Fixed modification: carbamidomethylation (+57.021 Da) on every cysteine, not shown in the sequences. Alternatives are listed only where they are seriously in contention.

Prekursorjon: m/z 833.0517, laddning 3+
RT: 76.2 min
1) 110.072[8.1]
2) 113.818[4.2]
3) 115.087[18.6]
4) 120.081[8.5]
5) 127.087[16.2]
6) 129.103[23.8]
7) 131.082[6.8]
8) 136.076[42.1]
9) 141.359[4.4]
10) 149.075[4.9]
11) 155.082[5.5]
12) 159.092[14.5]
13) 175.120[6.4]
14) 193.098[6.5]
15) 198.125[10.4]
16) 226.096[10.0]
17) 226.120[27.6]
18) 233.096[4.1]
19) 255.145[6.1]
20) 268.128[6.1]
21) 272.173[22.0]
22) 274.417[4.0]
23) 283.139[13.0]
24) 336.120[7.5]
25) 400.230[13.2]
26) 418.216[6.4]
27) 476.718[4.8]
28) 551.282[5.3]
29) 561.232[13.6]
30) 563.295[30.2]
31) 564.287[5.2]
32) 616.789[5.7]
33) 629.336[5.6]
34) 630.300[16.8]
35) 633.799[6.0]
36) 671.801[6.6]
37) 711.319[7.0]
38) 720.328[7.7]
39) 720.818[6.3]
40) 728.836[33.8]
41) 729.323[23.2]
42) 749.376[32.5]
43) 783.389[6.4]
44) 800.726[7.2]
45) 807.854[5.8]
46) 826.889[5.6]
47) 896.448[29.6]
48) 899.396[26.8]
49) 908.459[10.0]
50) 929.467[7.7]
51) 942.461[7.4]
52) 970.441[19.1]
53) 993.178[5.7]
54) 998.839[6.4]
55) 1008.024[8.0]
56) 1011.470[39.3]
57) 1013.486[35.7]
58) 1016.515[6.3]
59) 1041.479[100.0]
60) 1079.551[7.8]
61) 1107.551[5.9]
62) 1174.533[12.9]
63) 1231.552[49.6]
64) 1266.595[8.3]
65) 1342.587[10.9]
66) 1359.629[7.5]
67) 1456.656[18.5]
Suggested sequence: GTWERPGDAAPQGYDFWYQPR, almost certain
Modified residues: none; Molecular formula: C115H153N31O33; Theoretical neutral mass: 2496.1247 Da; Share of listed intensity explained: 74%; Protein match: Methanethiol oxidase (LOC110081435, A0ABM5F4E6); Organism: Pogona vitticeps; Precursor neutral mass: 2496.133 Da; Residues the ladder does not order: G1-R5, P6-D8
Labelled peaks: [(175.12, "y1 +R"), (272.17, "y2 +P"), (400.23, "y3 +Q"), (563.30, "y4 +Y"), (749.38, "y5 +W"), (896.45, "y6 +F"), (1011.47, "y7 +D"), (1174.53, "y8 +Y"), (1231.55, "y9 +G"), (1359.63, "y10 +Q"), (1456.66, "y11 +P"), (728.84, "y11^2"), (630.30, "b5"), (899.40, "b8 +PGD"), (970.44, "b9 +A"), (1041.48, "b10 +A"), (1266.60, "b12 +PQ"), (633.80, "b12^2"), (255.15, "y2-NH3"), (1342.59, "y10-NH3"), (671.80, "y10-NH3^2"), (720.33, "y11-NH3^2"), (476.72, "b9-H2O^2"), (131.08, "a2"), (1013.49, "a10"), (127.09, "internal PG-CO"), (155.08, "internal PG"), (198.13, "internal PQ-CO"), (226.12, "internal PQ"), (283.14, "internal PQG"), (336.12, "internal GYD"), (561.23, "internal PQGYD"), (120.08, "immonium F"), (136.08, "immonium Y"), (159.09, "immonium W")]

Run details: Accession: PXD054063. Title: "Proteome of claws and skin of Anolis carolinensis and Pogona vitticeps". Species in the dataset: Anolis carolinensis and Pogona vitticeps. The proteins underwent trypsin digestion. The fragmentation method was HCD, and the measurements were made on Orbitrap Exploris 480.